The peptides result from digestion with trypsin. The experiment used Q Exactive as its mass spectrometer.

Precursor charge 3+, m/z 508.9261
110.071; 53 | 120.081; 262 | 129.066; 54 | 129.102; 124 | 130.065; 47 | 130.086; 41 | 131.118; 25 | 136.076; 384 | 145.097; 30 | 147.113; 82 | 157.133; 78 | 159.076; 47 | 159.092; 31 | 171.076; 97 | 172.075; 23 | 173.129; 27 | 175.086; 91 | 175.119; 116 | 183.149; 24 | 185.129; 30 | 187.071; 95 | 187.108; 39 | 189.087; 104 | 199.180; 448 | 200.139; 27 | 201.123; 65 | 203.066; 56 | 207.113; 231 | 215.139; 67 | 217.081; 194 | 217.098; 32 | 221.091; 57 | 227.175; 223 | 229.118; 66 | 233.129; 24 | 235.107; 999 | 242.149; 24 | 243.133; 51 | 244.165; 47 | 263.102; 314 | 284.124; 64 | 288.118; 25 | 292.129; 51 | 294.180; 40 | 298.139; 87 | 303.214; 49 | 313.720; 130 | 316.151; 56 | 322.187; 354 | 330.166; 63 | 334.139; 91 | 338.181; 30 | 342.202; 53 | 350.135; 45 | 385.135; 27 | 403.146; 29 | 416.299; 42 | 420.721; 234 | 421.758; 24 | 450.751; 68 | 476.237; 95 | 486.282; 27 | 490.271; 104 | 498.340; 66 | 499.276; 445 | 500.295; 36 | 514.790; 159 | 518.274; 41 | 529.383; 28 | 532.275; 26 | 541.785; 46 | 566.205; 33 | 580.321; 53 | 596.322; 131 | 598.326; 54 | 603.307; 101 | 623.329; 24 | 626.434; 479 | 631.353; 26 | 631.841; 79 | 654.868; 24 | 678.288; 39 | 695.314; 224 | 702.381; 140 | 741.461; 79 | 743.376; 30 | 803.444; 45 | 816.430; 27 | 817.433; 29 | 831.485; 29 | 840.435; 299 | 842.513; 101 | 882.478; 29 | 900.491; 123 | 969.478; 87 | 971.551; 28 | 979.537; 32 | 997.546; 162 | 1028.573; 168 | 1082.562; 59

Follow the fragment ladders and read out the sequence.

Since the precursor at m/z 508.9261 has charge 3+, its neutral mass is 1523.756 Da.

y ladder as read from the C-terminus, with water plus a proton (19.018) as the base:
y1 147.113: +128.095 = K
y2 303.214: +156.101 = R
y3 416.299: +113.085 = L/I
y4 529.383: +113.084 = L/I
y5 626.434: +97.051 = P
y6 741.461: +115.027 = D
y7 842.513: +101.052 = T
y8 971.551: +129.038 = E
y9 1028.573: +57.022 = G
MH+ - last y ion: 496.19 = residues left unassigned

b series from the N-terminal end, starting value H+ (1.007):
b2 263.102: +262.095 = a gap that fits D + F, or M + M (order open)
b3 334.139: +71.037 = A

The complement of y 1028.573 lies 163.06 from b 334.139: Y

What the steps support is <262.095>AYGETDPLLRK; they leave the rest open. I and L are not distinguished.

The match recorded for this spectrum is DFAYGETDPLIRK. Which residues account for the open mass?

262.095 Da is DF, whose residues add up to 262.095.
Calculated mass 1523.762 Da; observed 1523.756 Da.

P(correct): 0.99
Annotation:
147.113  y1+
303.214  y2+
416.299  y3+
529.383  y4+
626.434  y5+
313.720  y5++
741.461  y6+
842.513  y7+
421.758  y7++
971.551  y8+
486.282  y8++
1028.573  y9+
514.790  y9++
596.322  y10++
631.841  y11++
263.102  b2+
334.139  b3+
129.102  y1-H2O+
130.086  y1-NH3+
200.139  y3-NH3++
623.329  y11-NH3++
235.107  a2+
288.118  int GET
292.129  int AYG
350.135  int YGE
403.146  int GETD
120.081  imm. F
136.076  imm. Y
Likely co-fragmented peptide: LLDSVPPTAISHFK (3+), giving b2+ 227.175, y2+ 294.180, b3+ 342.202, y4+ 518.274, y5+ 631.353, y7+ 803.444, y8+ 900.491, y9+ 997.546